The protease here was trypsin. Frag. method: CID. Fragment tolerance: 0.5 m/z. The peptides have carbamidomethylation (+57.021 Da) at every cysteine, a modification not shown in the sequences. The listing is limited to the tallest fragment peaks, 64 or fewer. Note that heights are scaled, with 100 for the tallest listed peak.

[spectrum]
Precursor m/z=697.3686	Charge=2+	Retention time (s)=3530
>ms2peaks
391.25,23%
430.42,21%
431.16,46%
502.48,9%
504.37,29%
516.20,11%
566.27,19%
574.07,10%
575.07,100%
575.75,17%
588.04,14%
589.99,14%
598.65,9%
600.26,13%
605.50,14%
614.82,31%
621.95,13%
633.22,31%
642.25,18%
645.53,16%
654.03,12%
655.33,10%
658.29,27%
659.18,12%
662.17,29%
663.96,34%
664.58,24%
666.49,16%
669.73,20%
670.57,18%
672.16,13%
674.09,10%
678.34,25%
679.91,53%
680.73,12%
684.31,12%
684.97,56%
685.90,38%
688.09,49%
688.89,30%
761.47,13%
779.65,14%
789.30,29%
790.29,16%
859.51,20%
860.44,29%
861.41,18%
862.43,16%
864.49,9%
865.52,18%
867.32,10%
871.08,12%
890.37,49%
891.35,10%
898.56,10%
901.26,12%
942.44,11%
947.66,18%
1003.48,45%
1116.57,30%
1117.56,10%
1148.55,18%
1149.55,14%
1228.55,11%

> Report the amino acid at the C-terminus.
R, that is, arginine.

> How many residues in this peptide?
Number of residues: 12.

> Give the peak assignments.
m/z 890.37: y8
m/z 688.09: p-H2O 2+
m/z 1003.48: y9
m/z 633.22: y5
m/z 1116.57: y10
m/z 789.30: y7
m/z 391.25: b3
m/z 790.29: y7 13C
m/z 761.47: b7
m/z 891.35: y8 13C
m/z 1117.56: y10 13C

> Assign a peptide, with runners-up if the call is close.
NYIITGVEESIR (prob. 99%)

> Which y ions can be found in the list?
y5, y7, y8, y9 and y10.

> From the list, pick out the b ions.
b3 and b7.